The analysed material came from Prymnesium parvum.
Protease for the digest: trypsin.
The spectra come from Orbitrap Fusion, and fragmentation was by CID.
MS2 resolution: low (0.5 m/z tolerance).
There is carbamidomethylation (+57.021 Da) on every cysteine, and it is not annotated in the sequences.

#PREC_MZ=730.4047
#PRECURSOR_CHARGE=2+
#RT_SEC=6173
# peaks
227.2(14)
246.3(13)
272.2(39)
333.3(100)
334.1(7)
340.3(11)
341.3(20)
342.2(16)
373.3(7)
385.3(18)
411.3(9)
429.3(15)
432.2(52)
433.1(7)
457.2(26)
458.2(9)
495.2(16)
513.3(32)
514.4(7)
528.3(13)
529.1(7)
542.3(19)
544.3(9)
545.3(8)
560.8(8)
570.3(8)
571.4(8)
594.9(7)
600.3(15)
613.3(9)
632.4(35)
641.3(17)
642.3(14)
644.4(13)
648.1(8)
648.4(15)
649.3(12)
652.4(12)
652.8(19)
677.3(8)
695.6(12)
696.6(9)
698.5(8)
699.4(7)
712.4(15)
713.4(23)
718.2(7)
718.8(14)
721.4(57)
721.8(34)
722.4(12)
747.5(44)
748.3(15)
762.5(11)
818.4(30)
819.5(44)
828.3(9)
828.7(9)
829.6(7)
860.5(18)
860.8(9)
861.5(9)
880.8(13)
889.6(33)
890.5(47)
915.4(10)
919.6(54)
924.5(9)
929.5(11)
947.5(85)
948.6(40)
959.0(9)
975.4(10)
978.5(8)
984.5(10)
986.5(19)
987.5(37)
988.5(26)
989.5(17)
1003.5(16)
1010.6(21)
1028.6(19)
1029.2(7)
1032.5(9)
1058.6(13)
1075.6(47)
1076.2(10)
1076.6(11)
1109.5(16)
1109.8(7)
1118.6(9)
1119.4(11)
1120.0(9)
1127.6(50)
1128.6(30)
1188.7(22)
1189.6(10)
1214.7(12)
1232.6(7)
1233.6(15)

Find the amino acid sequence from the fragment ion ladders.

The precursor appears at m/z 730.4047 with charge 2+; its neutral mass is 1458.795 Da.

y ions in order from the C-terminus, measured from water plus a proton (19.018):
y2 246.3: +227.3 = possibly A + R, or K/Q + V, or L/I + N (order not shown)
y3 333.3: +87.0 = S
y4 432.2: +98.9 = V
y6 632.4: +200.2 = possibly A + E, or L/I + S, or T + V (order not shown)
y7 747.5: +115.1 = D
y8 860.5: +113.0 = L/I
y9 947.5: +87.0 = S
y10 1075.6: +128.1 = K/Q
y11 1188.7: +113.1 = L/I
Interval from the last y ion to the full peptide (MH+): 271.1 = possibly D + R (order not shown)

b series from the N-terminal end, starting value H+ (1.007):
b? 272.2: +271.2 = possibly D + R (order not shown)
b? 385.3: +113.1 = L/I
b? 513.3: +128.0 = K/Q
b? 600.3: +87.0 = S
b? 713.4: +113.1 = L/I
b? 915.4: +202.0 = possibly A + M, or D + S, or T + T (order not shown)
b? 1028.6: +113.2 = L/I
b? 1127.6: +99.0 = V
b? 1214.7: +87.1 = S
Between the last b ion and the whole peptide (MH+ - H2O): 227.1 = possibly A + R, or K/Q + V, or L/I + N (order not shown)

From b 915.4, y 632.4 and the neutral mass: 87.0 = S

These singly charged ions give only part of the sequence: (271.2 Da)L(K/Q)SLDSLVS(227.3 Da). Read L as L or I.

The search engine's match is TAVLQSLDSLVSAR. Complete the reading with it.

271.2 Da is TAV, whose residues add up to 271.153.
227.3 Da is AR, whose residues add up to 227.138.
The whole peptide comes to 1458.804 Da, against 1458.795 measured.

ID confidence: 0.99
Fragment assignments: 246.3 y2, 333.3 y3, 432.2 y4, 632.4 y6, 747.5 y7, 860.5 y8, 947.5 y9, 1075.6 y10, 1188.7 y11, 594.9 y11^2+, 644.4 y12^2+, 272.2 b3, 385.3 b4, 513.3 b5, 600.3 b6, 713.4 b7, 915.4 b9, 1028.6 b10, 1127.6 b11, 1214.7 b12, 528.3 y5-NH3, 929.5 y9-H2O, 1058.6 y10-NH3, 1010.6 b10-H2O, 1109.8 b11-H2O, 721.4 precursor-H2O^2+, 433.1 y4 isotope, 514.4 b5 isotope, 748.3 y7 isotope, 948.6 y9 isotope, 1128.6 b11 isotope, 1189.6 y11 isotope